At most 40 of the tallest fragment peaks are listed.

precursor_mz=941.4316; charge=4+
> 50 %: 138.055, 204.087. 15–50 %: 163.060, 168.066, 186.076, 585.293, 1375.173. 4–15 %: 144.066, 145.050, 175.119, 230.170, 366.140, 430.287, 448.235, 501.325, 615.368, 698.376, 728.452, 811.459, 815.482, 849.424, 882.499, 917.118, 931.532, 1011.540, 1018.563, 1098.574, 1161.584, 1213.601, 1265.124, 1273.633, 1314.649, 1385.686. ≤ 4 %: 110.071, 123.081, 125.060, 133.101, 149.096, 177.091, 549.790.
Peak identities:
  110.071 imm. H
  138.055 HexNAc fragment oxonium
  144.066 HexNAc fragment oxonium
  168.066 HexNAc-2H2O oxonium
  175.119 y1
  186.076 HexNAc-H2O oxonium
  204.087 HexNAc oxonium
  230.170 whole tag
  366.140 HexHexNAc oxonium
  430.287 b2
  448.235 y3
  501.325 b3
  549.790 y9(2+)
  585.293 y4
  615.368 b4
  698.376 y5
  728.452 b5
  811.459 y6
  815.482 b6
  849.424 Y0(3+)
  882.499 y7
  917.118 Y1(3+)
  1011.540 y8
  1098.574 y9
  1161.584 b9
  1213.601 y10
  1273.633 Y0(2+)
  1314.649 y11
  1375.173 Y1(2+)
  1385.686 y12
Top candidate: (+229.16)-TVANLSGC(+57.02)EATDSEALIHC(+57.02)LR plus an N-glycan near 1216 Da; its composition is open
ID confidence: 90%

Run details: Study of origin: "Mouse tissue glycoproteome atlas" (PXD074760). The analysed material came from Mus musculus. The sample: strain: C57BL/6N; material: small intestine; extract: glycopeptide enriched (ZIC-HILIC); sex: 5 male and 5 female mice plus pooled reference in one TMT set. The protein sample was treated with trypsin for digestion. The mass spectrometer used was Orbitrap Exploris 240, with HCD as the fragmentation method.